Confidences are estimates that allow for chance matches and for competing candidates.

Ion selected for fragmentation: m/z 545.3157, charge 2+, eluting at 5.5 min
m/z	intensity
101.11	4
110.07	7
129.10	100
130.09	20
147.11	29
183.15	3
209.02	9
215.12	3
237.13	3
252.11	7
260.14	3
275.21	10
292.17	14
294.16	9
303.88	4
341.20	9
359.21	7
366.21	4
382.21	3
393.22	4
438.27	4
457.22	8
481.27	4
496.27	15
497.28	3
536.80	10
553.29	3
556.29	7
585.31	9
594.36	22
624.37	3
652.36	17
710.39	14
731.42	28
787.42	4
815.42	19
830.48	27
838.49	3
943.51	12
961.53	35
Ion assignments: y1 +K = 147.11 | y2 +K = 275.21 | y3 +Y = 438.27 | y5 +GV = 594.36 | y6 +H = 731.42 | y6++ = 366.21 | y7 +V = 830.48 | y8 +M = 961.53 | y8++ = 481.27 | b2 +KM = 260.14 | b3 +V = 359.21 | b4 +H = 496.27 | b5 +G = 553.29 | b6 +V = 652.36 | b7 +Y = 815.42 | b8 +K = 943.51 | y1-H2O = 129.10 | y1-NH3 = 130.09 | b3-H2O = 341.20 | a1 = 101.11 | a6 = 624.37 | a7 = 787.42 | parent-NH3++ = 536.80 | internal VH = 237.13 | internal YK = 292.17 | internal VHG = 294.16 | internal VHGV = 393.22 | internal HGVY = 457.22 | imm(H) = 110.07
Best candidate: KMVHGVYKK (high, 99%)
Modifications: none; Calculated mass: 1088.6165 Da; Cleavages seen: 8 of 8; Protein match: NADH dehydrogenase [ubiquinone] 1 beta subcomplex subunit 6 (NDUFB6, O95139); Position in protein: 59-67; Species: Homo sapiens; Precursor neutral mass: 1088.617 Da; Order not fixed by the main ion series: none

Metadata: The sample is from Homo sapiens. Conditions of this sample: material: right atrium biopsy; clinical group: mitral valve regurgitation; fraction: 1. Enzymatic digestion was performed using trypsin. Peptides were fragmented with HCD and the spectra were recorded on Q Exactive.